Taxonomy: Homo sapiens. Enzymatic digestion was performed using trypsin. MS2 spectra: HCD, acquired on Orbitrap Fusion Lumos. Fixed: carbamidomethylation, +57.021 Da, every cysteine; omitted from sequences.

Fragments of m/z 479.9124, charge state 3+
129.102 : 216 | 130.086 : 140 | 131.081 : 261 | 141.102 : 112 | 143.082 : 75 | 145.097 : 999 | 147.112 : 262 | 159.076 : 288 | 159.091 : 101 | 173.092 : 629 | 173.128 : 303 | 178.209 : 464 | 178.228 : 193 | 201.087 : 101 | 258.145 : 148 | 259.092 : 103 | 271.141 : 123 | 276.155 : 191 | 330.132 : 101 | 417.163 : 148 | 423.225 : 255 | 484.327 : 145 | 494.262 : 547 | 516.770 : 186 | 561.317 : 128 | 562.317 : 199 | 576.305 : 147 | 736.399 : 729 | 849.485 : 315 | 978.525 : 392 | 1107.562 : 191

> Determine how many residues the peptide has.
Number of residues: 12.

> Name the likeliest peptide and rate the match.
TASAEEIK[GG]AFEK (0.99)

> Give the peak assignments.
145.097: a2 | 736.399: y5 | 173.092: b2 | 494.262: y4 | 978.525: y7 | 849.485: y6 | 159.076: int(AS) | 147.112: y1 | 131.081: int(AS-CO) | 423.225: y3 | 129.102: y1-H2O | 276.155: y2 | 1107.562: y8 | 258.145: y2-H2O | 417.163: int(SAEE) | 130.086: y1-NH3 | 259.092: int(EE) | 201.087: int(AE) | 330.132: int(AEE)

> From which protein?
Phospholipase A-2-activating protein (PLAA, Q9Y263), residues 304 to 315.

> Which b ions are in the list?
b2.

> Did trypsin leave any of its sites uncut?
It has none.

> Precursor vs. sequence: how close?
Against the calculated m/z of 479.9122, the error is +0.4 ppm.